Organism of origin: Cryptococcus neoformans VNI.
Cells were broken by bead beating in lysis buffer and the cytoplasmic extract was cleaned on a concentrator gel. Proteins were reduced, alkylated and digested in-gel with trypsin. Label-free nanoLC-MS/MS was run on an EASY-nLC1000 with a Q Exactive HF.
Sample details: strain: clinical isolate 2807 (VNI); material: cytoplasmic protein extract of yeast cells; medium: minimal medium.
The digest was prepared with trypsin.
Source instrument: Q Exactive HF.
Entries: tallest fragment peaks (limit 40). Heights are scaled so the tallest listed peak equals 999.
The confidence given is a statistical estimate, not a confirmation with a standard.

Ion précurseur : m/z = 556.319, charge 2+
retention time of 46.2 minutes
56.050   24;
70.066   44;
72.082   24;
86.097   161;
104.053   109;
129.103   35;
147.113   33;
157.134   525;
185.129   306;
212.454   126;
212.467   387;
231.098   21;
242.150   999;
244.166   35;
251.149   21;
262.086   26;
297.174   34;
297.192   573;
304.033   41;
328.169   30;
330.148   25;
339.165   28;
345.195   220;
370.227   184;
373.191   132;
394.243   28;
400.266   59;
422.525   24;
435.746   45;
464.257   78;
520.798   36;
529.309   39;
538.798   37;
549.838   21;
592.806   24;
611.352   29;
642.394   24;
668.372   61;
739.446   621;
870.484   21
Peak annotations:
- 147.113: y1 +K
- 244.166: y2 +P
- 400.266: y3 +R
- 529.309: y4 +E
- 642.394: y5 +L
- 739.446: y6 +P
- 370.227: y6^2+
- 870.484: y7 +M
- 435.746: y7^2+
- 464.257: y8^2+ +G
- 520.798: y9^2+ +L
- 185.129: b2 +AL
- 242.150: b3 +G
- 373.191: b4 +M
- 129.103: y1-H2O
- 157.134: a2
- 345.195: a4
- 70.066: P immonium
- 86.097: L/I immonium
- 104.053: M immonium
Candidate: ALGMPLERPK
Confidence: secure
Calculated mass: 1110.6219 Da; Intensity explained: 70%; Cleavages seen: 9 of 9; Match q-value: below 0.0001; Source protein: Citrate synthase (CNAG_00061, J9VHV5); Species: Cryptococcus neoformans; Precursor neutral mass: 1110.623 Da; Residues whose order the peaks leave open: none